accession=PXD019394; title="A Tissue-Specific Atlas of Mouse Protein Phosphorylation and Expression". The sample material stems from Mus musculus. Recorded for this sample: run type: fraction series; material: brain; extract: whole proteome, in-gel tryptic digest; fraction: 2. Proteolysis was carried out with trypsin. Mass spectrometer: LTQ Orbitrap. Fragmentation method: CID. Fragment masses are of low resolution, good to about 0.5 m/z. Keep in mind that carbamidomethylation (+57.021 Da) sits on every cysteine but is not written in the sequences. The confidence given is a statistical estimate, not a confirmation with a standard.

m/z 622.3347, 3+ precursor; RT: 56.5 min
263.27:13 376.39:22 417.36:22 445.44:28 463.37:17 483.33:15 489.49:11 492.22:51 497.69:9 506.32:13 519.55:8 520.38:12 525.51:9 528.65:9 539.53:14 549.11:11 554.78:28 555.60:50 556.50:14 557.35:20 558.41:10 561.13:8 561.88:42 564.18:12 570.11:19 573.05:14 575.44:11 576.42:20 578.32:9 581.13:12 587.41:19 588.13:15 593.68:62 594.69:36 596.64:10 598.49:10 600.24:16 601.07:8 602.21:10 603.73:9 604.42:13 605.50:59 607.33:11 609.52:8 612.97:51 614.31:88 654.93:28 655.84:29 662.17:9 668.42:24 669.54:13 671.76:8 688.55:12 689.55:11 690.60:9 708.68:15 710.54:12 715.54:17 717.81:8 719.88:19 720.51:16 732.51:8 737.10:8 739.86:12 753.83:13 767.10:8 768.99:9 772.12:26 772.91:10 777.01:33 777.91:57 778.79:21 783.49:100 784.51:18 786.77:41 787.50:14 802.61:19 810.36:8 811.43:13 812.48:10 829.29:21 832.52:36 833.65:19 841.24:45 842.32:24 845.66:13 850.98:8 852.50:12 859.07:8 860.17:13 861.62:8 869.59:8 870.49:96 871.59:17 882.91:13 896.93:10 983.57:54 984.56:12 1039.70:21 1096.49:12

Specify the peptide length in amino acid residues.
17 residues.

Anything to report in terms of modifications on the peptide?
No reportable modification.

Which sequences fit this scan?
SPQDEGLCLLKPPSVPK
Match confidence: 99%

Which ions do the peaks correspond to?
614.31	b6
593.68	y16 3+
841.24	y15 2+
777.01	y14 2+
654.93	y12 2+
557.35	b5 or b10 2+
570.11	y10 2+
811.43	b15 2+
860.17	b16 2+